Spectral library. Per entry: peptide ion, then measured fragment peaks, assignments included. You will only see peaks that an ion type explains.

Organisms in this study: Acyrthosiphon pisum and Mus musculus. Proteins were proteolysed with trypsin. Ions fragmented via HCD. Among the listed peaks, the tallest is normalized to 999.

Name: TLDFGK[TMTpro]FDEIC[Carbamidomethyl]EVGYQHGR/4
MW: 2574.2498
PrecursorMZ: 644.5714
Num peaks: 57
110.0713 328 Imm-H
120.0808 504 Imm-F
136.0757 318 Imm-Y
158.0924 27 y1-NH3
175.1190 148 y1
185.1032 37 y3(2+)
187.1440 30 a2
195.0876 30 internal HG
201.1234 31 internal LD-CO
215.1391 48 b2
229.1183 24 internal LD
232.1406 167 y2
235.1078 46 internal DF-CO
240.6197 30 y4-NH3(2+)
245.0770 79 internal DE
262.0857 47 internal C[Carbamidomethyl]E-CO
263.1029 107 internal DF
274.1223 23 internal IC[Carbamidomethyl]
290.0807 116 internal C[Carbamidomethyl]E
305.2146 69 tag ion
330.6642 27 y5(2+)
352.1730 71 y3-NH3
358.1609 28 internal DEI
359.1756 63 y6(2+)
369.1995 233 y3
389.1490 30 internal C[Carbamidomethyl]EV
392.1455 115 internal FDE
403.1653 23 internal EIC[Carbamidomethyl]
408.7100 30 y7(2+)
448.2191 25 internal VGYQ
479.2472 28 y4-H2O
480.2314 58 y4-NH3
497.2581 207 y4
505.2291 28 internal FDEI
548.3099 45 b7-H2O(2+)
548.8125 48 b7-H2O(2+) M+1
557.3172 56 b7(2+)
605.8213 35 b8-H2O(2+)
614.8307 133 b8(2+)
660.3215 171 y5
670.3463 32 b9-H2O(2+)
670.8475 33 b9-H2O(2+) M+1
679.3521 136 b9(2+)
679.8532 179 b9(2+) M+1
700.3157 91 y6-NH3
717.3429 999 y6
735.8947 72 b10(2+)
736.3956 73 b10(2+) M+1
799.3824 30 y7-NH3
816.4113 371 y7
927.4433 35 y8-H2O
945.4539 196 y8
966.5594 65 b6
1088.4685 29 y9-NH3
1105.4855 176 y9
1218.5709 27 y10
1219.5703 27 y10 M+1
Probability: 0.99

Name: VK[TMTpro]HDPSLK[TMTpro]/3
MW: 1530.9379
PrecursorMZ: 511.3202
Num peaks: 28
110.0713 999 Imm-H
157.0971 93 internal PS-CO
167.0815 29 internal PS-H2O
185.0920 84 internal PS
213.0869 24 internal DP
225.0982 28 internal HD-CO
253.0932 459 internal HD
282.1084 21 internal DPS-H2O
300.1193 27 internal DPS
305.2145 157 tag ion
335.2221 237 b3(2+)
374.7483 59 y4(2+)
392.7356 288 b4(2+)
451.3201 421 y1
500.7911 20 y6(2+)
504.3832 30 a2
515.3514 39 b2-NH3
532.3778 490 b2
564.4040 217 y2
570.3690 20 internal K[TMTpro]H
633.4255 30 y3-H2O
651.4359 303 y3
669.4372 34 b3
685.3953 50 internal K[TMTpro]HD
730.4784 39 y4-H2O
748.4884 778 y4
784.4633 155 b4
863.5157 77 y5
Probability: 0.99

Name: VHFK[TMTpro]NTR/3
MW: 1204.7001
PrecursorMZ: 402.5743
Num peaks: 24
110.0713 999 Imm-H
112.0869 84 Imm-R-NH3
120.0808 88 Imm-F
157.1084 20 y1-H2O
158.0924 75 y1-NH3
175.1190 261 y1
209.1397 161 a2
237.1347 354 b2
257.1399 110 internal HF-CO
259.1403 18 y2-NH3
276.1667 34 y2
285.1347 89 internal HF
305.2146 87 tag ion
369.5514 431 y6(3+)
373.1835 32 y3-NH3
384.2032 40 b3
390.2097 77 y3
411.7595 258 y4(2+)
485.2938 996 y5(2+)
516.3003 18 b6(2+)
547.3528 16 internal K[TMTpro]N
553.8231 123 y6(2+)
580.3771 38 internal FK[TMTpro]
694.4236 17 internal FK[TMTpro]N
Probability: 0.99

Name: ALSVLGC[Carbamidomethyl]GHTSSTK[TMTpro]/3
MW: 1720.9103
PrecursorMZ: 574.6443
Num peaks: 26
110.0712 573 Imm-H
157.1335 999 a2
185.1284 418 b2
254.1500 421 b3-H2O
272.1606 198 b3
305.2144 85 tag ion
353.2184 132 b4-H2O
412.1400 87 internal GC[Carbamidomethyl]GH
451.3201 262 y1
473.7674 94 y6-H2O(2+)
482.7729 109 y6(2+)
511.2835 67 y7(2+)
552.3678 180 y2
591.2971 108 y8(2+)
610.8044 188 y9-H2O(2+)
619.8096 352 y9(2+)
639.3998 282 y3
667.3465 190 y10-H2O(2+)
676.3517 397 y10(2+)
725.8865 71 y11(2+)
726.4317 584 y4
769.4017 182 y12(2+)
809.4697 61 y5-H2O
827.4790 578 y5
964.5387 67 y6
1021.5599 83 y7
Probability: 0.99

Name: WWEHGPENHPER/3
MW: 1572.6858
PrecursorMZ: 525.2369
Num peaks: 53
110.0712 999 Imm-H
112.0869 31 Imm-R-NH3
155.0815 34 internal GP
158.0923 28 y1-NH3
159.0916 667 Imm-W
167.0927 29 internal HG-CO
175.1189 401 y1
195.0876 191 internal HG
199.1078 34 internal PE-CO
201.1108 38 y3(2+)
227.1026 54 internal PE
239.1140 31 internal EH-CO
249.0982 111 internal EH-H2O
252.1089 54 internal NH
267.1088 119 internal EH
269.6404 44 y4(2+)
304.1614 47 y2
306.1193 27 internal EHG-H2O
324.1301 32 internal EHG
326.6619 25 y5(2+)
345.1711 92 a2
358.1697 56 y9(3+)
373.1667 35 b2
383.2035 26 y3-H2O
384.1879 79 y3-NH3
398.1679 21 internal GPEN
401.2142 654 y3
421.1832 21 internal EHGP
439.7096 53 y7(2+)
453.1884 40 internal WEH
459.7068 57 y8-NH3(2+)
468.2200 131 y8(2+)
527.7458 23 y9-H2O(2+)
528.2366 36 y9-NH3(2+)
536.7493 242 y9(2+)
538.2734 125 y4
592.2650 55 y10-H2O(2+)
601.2711 26 y10(2+)
635.2891 25 y5-NH3
652.3159 157 y5
685.7979 33 y11-NH3(2+)
694.3109 24 y11(2+)
763.3480 27 y6-H2O
764.3309 22 y6-NH3
781.3574 71 y6
861.3849 36 y7-NH3
878.4115 290 y7
917.4219 19 y8-H2O
918.4062 84 y8-NH3
935.4327 570 y8
1019.4016 71 b8-NH3
1036.4269 26 b8
1072.4927 56 y9
Probability: 0.99